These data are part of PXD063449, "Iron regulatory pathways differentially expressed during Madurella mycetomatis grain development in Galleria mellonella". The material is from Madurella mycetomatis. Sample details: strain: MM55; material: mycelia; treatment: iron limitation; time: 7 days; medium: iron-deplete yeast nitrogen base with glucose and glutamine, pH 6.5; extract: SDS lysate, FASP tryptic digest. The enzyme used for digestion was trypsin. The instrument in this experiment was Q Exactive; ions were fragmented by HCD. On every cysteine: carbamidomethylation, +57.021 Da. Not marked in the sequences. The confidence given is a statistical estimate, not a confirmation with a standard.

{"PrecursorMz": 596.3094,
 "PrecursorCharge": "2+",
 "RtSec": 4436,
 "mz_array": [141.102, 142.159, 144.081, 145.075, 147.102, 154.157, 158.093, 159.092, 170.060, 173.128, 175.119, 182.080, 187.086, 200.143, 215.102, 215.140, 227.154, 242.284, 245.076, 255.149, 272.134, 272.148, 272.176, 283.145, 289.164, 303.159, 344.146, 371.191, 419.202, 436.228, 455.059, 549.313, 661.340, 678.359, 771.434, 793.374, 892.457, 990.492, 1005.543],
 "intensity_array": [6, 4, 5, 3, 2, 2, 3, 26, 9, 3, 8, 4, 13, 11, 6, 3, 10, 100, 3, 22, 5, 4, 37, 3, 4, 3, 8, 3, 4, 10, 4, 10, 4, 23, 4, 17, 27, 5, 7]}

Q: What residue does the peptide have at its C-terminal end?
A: Residue: arginine (R).

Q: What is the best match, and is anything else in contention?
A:
  WIVDEIFNR (prob. 99%)

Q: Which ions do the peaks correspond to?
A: 158.093 [y1-NH3]; 159.092 [imm(W)]; 175.119 [y1]; 215.102 [internal VD]; 245.076 [internal DE]; 272.134 [y2-NH3]; 272.176 [a2]; 289.164 [y2]; 344.146 [internal VDE]; 419.202 [y3-NH3]; 436.228 [y3]; 549.313 [y4]; 661.340 [y5-NH3]; 678.359 [y5]; 793.374 [y6]; 892.457 [y7]; 1005.543 [y8]

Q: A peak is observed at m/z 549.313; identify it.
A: m/z 549.313 is due to y4, that is, the last 4 residues (IFNR), charge 1+.

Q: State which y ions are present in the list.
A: y1, y2, y3, y4, y5, y6, y7 and y8.

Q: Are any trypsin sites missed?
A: The peptide contains none.

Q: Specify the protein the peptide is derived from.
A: S-adenosylmethionine-dependent methyltransferase-like protein (MMYC01_209880, A0A175VQ48), residues 751 to 759.